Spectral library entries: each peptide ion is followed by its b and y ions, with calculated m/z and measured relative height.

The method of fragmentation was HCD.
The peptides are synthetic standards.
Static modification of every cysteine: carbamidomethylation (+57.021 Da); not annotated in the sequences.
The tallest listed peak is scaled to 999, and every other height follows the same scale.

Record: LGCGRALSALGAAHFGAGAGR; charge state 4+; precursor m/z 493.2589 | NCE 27
171.113 79 b2
175.119 24 y1
331.143 18 b3
360.199 17 y4
364.697 30 b7 2+
386.696 87 y8 2+
422.215 47 y9 2+
431.236 36 y5
443.732 49 b9 2+
457.733 53 y10 2+
486.244 512 y11 2+
488.258 182 y6
500.274 21 b10 2+
528.290 20 y17 3+
542.786 217 y12 2+
547.297 155 y18 3+
578.305 197 y13 2+
600.641 370 y19 3+
615.303 56 b6
619.648 999 y20 3+
621.821 155 y14 2+
635.326 160 y7
728.387 36 b7
772.385 59 y8
815.419 23 b8
886.456 105 b9

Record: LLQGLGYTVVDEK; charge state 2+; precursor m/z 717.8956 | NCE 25
147.113 41 y1
227.175 303 b2
276.155 142 y2
355.234 218 b3
391.182 193 y3
412.255 195 b4
427.219 5 y7 2+
490.251 167 y4
512.271 16 y9 2+
525.340 140 b5
582.361 26 b6
589.319 88 y5
604.812 554 y11 2+
661.354 125 y12 2+
690.367 264 y6
745.424 30 b7
846.472 10 b8
853.430 208 y7
910.452 999 y8
945.540 17 b9
1023.536 186 y9
1044.609 17 b10
1080.557 924 y10
1159.636 19 b11
1208.616 349 y11
1288.678 9 b12
1321.700 18 y12

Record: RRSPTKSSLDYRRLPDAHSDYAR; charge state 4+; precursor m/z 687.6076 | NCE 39
157.108 161 b2 2+
175.119 881 y1
200.624 54 b3 2+
246.156 90 y2
313.210 37 b2
363.722 85 b6 2+
374.672 154 y6 2+
409.219 999 y3
410.191 83 y7 2+
450.754 52 b8 2+
483.264 43 b12 3+
507.296 68 b9 2+
524.246 105 y4
540.606 902 y13 3+
564.810 516 b10 2+
598.342 42 b5
605.343 54 b15 3+
611.278 476 y5
643.685 331 b16 3+
650.823 54 y11 2+
748.337 151 y6
780.404 185 b20 3+
783.396 70 y20 3+
810.406 79 y13 2+
812.407 74 y21 3+
819.374 895 y7
858.437 76 b22 3+
1112.588 93 b19 2+
1128.612 85 b10
1144.538 68 y10

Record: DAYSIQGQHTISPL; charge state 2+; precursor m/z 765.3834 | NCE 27
132.102 9 y1
187.071 52 b2
229.155 999 y2
316.187 351 y3
350.135 102 b3
437.167 87 b4
490.762 10 y9 2+
547.304 15 y10 2+
550.251 23 b5
551.252 14 b10 2+
651.310 10 b12 2+
667.377 35 y6
672.351 13 y12 2+
678.309 16 b6
699.836 15 b13 2+
852.457 103 y8
863.389 11 b8
980.516 83 y9
1000.448 39 b9
1093.600 52 y10
1101.496 65 b10
1180.632 69 y11
1214.580 126 b11
1301.612 210 b12

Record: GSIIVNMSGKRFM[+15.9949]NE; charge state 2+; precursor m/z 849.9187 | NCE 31
148.060 47 y1
258.145 835 b3
262.103 49 y2
371.229 899 b4
409.139 45 y3
470.297 228 b5
556.207 44 y4
558.252 63 y9 2+
572.319 43 b11 2+
584.340 43 b6
615.274 285 y10 2+
664.808 482 y11 2+
712.308 173 y5
715.381 93 b7
719.371 63 b13 2+
721.350 444 y12 2+
776.392 138 b14 2+
777.892 104 y13 2+
821.408 61 y14 2+
840.403 97 y6
897.425 237 y7
984.457 584 y8
1115.497 332 y9
1143.630 103 b11
1229.540 999 y10
1290.699 37 b12
1328.609 701 y11
1441.693 125 y12

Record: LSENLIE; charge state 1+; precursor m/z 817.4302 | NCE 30
148.060 3 y1
201.123 42 b2
261.145 63 y2
330.166 30 b3
374.229 19 y3
444.209 561 b4
488.271 35 y4
557.293 999 b5
617.314 22 y5
670.377 340 b6
704.346 9 y6